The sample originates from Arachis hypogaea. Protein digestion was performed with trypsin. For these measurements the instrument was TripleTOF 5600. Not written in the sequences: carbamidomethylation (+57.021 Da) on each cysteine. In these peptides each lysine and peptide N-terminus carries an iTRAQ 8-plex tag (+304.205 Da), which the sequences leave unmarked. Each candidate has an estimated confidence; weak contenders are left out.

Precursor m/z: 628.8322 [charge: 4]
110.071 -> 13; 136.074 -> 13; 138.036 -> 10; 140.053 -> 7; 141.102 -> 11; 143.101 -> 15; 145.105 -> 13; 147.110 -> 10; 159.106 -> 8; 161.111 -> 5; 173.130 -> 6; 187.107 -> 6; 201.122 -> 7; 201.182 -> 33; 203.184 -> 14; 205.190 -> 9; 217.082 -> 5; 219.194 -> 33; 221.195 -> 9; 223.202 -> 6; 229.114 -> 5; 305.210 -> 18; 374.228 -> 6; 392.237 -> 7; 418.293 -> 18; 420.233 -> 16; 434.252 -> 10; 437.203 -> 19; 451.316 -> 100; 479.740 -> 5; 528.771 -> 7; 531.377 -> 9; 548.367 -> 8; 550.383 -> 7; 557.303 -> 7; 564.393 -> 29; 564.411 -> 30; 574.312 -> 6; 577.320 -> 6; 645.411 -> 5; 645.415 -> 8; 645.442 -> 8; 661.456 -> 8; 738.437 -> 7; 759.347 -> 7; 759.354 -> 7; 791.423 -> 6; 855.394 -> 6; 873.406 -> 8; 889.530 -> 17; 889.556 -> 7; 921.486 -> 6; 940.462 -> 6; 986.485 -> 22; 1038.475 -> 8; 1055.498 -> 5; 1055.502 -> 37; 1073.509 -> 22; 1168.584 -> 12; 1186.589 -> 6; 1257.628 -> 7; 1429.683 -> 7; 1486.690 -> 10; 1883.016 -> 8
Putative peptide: DHSDNLSLAGDGFDTVIK (confidence 99%)
PTMs: only the fixed ones | Calculated monoisotopic mass: 2511.3067 Da | Share of listed intensity explained: 46% | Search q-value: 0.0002 | Residues whose order the peaks leave open: S3-D4, G10-D11, F13-V16
Peak labels:
110.071 -> 13 (immonium H); 136.074 -> 13 (?); 138.036 -> 10 (?); 140.053 -> 7 (?); 141.102 -> 11 (?); 143.101 -> 15 (?); 145.105 -> 13 (?); 147.110 -> 10 (?); 159.106 -> 8 (?); 161.111 -> 5 (?); 173.130 -> 6 (?); 187.107 -> 6 (?); 201.122 -> 7 (internal-LS); 201.182 -> 33 (?); 203.184 -> 14 (?); 205.190 -> 9 (?); 217.082 -> 5 (internal-DT); 219.194 -> 33 (?); 221.195 -> 9 (?); 223.202 -> 6 (?); 229.114 -> 5 (?); 305.210 -> 18 (cleaved tag); 374.228 -> 6 (?); 392.237 -> 7 (a1); 418.293 -> 18 (?); 420.233 -> 16 (b1); 434.252 -> 10 (?); 437.203 -> 19 (b5(2+)); 451.316 -> 100 (y1); 479.740 -> 5 (?); 528.771 -> 7 (?); 531.377 -> 9 (?); 548.367 -> 8 (?); 550.383 -> 7 (?); 557.303 -> 7 (b2); 564.393 -> 29 (?); 564.411 -> 30 (y2); 574.312 -> 6 (?); 577.320 -> 6 (?); 645.411 -> 5 (?); 645.415 -> 8 (?); 645.442 -> 8 (?); 661.456 -> 8 (?); 738.437 -> 7 (?); 759.347 -> 7 (?); 759.354 -> 7 (b4); 791.423 -> 6 (?); 855.394 -> 6 (b5-H2O); 873.406 -> 8 (b5); 889.530 -> 17 (?); 889.556 -> 7 (?); 921.486 -> 6 (?); 940.462 -> 6 (?); 986.485 -> 22 (b6); 1038.475 -> 8 (?); 1055.498 -> 5 (?); 1055.502 -> 37 (b7-H2O); 1073.509 -> 22 (b7); 1168.584 -> 12 (b8-H2O); 1186.589 -> 6 (b8); 1257.628 -> 7 (b9); 1429.683 -> 7 (b11); 1486.690 -> 10 (b12); 1883.016 -> 8 (?)